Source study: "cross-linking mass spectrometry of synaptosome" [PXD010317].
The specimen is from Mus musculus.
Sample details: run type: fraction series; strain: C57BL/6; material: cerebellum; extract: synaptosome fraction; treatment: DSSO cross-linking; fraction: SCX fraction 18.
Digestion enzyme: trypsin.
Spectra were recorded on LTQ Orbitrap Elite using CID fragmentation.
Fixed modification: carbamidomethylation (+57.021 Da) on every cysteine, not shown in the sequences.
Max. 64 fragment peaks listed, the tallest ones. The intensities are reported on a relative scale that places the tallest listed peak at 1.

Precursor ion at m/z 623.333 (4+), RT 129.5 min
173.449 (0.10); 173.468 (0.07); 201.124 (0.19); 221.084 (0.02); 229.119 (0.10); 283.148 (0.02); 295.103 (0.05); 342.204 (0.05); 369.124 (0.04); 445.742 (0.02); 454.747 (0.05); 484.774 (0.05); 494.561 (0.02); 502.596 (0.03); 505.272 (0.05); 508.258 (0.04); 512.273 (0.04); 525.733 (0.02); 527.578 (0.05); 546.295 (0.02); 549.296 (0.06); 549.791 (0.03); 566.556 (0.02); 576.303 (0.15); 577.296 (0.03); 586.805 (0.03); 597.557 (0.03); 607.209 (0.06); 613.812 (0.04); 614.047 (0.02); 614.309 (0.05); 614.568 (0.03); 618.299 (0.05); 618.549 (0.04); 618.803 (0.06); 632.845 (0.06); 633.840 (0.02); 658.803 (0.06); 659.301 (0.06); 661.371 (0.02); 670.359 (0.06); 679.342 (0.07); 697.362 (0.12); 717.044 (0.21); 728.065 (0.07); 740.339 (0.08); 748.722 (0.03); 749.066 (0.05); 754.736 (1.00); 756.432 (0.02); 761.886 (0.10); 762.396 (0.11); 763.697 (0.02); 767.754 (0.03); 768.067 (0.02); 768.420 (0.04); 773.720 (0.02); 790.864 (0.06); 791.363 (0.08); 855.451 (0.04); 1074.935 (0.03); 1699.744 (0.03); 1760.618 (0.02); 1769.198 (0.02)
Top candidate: DIILREDLEELQAQYPNRFK, 99%
Modifications: none
Chemical formula: C111H176N30O35
Theoretical neutral mass: 2489.2914 Da
Explained intensity: 57%
Backbone bonds with an ion: 10 of 19
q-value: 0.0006
Protein: NADH-cytochrome b5 reductase 1 (Cyb5r1, Q9DB73)
Protein positions: 219-238
Measured neutral mass: 2489.303 Da
Identified fragments: 661.371 (y(5)); 512.273 (y(8)²⁺); 576.303 (y(9)²⁺); 632.845 (y(10)²⁺); 697.362 (y(11)²⁺); 761.886 (y(12)²⁺); 508.258 (y(12)³⁺); 679.342 (y(16)³⁺); 717.044 (y(17)³⁺); 754.736 (y(18)³⁺); 229.119 (b(2)); 342.204 (b(3)); 855.451 (b(7)); 484.774 (b(8)²⁺); 549.296 (b(9)²⁺); 613.812 (b(10)²⁺); 670.359 (b(11)²⁺); 201.124 (a(2)); 614.309 (b(10)²⁺ 13C)